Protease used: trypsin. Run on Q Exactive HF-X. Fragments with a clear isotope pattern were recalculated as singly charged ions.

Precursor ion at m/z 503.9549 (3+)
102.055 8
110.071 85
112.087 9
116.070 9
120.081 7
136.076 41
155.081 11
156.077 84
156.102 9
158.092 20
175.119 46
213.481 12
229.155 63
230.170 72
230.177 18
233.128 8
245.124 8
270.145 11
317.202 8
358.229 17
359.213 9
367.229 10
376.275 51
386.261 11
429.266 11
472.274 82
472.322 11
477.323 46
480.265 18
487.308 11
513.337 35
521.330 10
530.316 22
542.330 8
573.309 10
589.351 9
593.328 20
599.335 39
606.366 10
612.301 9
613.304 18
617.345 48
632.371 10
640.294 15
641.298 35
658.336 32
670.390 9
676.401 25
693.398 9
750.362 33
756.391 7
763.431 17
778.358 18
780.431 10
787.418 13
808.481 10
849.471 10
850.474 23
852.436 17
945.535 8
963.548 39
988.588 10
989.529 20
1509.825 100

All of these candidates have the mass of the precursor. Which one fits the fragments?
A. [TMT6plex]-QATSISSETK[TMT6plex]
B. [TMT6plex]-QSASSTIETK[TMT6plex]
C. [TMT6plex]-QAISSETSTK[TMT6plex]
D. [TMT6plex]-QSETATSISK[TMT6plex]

Option A. Count of matched b and y ions: 9 for A, 4 for B, 4 for C and 2 for D.

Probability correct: 99%
Fragment matches: E immonium 102.055, whole tag 230.170, b1 358.229, y1 376.275, b2 429.266, y2 477.323, b3 530.316, a4 589.351, b4-H2O 599.335, y3 606.366, b4 617.345, y4 693.398, y5 780.431